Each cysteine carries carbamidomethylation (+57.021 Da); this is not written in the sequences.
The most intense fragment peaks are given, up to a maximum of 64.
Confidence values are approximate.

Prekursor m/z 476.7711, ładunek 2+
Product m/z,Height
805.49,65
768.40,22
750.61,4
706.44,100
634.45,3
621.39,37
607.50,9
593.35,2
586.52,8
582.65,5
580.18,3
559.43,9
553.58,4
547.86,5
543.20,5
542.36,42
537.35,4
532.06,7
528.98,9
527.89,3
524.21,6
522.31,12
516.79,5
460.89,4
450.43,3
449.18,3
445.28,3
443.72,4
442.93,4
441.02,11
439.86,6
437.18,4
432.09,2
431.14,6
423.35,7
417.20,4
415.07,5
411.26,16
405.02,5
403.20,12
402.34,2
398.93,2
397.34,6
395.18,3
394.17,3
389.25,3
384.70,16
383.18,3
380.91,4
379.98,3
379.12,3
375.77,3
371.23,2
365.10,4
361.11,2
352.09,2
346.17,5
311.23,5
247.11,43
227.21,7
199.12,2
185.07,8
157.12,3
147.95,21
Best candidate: ALPEPVVVE
Confidence in the match: high
PTMs: none
Share of listed intensity explained: 55%
Bonds covered: 6 of 8
Residues whose order the peaks leave open: A1-L2, P3-E4
Assigned peaks: y1 147.95 | a2 157.12 | b2 185.07 | y2 247.11 | y3 346.17 | b4 411.26 | y4 445.28 | y5 542.36 | y5 iso1 543.20 | b6 607.50 | b7 706.44 | y7 768.40 | b8 805.49

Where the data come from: Sampled organism(s): Schizosaccharomyces pombe OY26. Conditions of this sample: strain: oy26; material: whole cell lysate; extract: in-gel digest with GluC. Protein digestion was performed with Glu-C. Measured on LTQ Orbitrap Elite (CID). Fragment m/z values are accurate only to about 0.5.